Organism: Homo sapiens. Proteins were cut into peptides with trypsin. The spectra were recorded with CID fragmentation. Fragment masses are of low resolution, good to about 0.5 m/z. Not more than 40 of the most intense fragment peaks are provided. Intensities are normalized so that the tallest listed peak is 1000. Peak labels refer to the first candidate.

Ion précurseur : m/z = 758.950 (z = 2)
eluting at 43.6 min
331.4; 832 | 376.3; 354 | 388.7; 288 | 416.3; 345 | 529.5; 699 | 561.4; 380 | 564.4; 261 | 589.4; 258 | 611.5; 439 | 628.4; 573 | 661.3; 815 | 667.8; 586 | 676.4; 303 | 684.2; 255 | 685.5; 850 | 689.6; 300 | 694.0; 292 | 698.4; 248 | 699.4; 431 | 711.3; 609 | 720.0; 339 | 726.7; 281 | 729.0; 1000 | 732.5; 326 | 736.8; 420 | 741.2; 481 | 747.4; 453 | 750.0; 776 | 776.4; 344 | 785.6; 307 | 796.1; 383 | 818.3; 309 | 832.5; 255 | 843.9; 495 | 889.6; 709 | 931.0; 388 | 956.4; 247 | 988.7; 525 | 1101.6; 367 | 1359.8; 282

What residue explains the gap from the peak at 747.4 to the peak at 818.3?
The interval measures 70.9 and matches alanine (A), residue mass 71.0.

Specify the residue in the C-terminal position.
R (arginine).

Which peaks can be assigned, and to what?
m/z 561.4: y_5
m/z 747.4: y_7
m/z 818.3: y_8
m/z 889.6: y_9
m/z 988.7: y_10
m/z 1101.6: y_11
m/z 416.3: b_2
m/z 529.5: b_3
m/z 628.4: b_4
m/z 699.4: b_5
m/z 956.4: b_8
m/z 750.0: prec-H2O^2

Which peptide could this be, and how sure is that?
[TMT6plex]-SVLVAAGETATLR
Probability: 0.99

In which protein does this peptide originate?
Tyrosine-protein phosphatase non-receptor type substrate 1 (SIRPA, P78324), residues 42 to 54.

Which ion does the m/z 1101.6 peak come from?
m/z 1101.6 = y_11; the last 11 residues (LVAAGETATLR), charge 1+.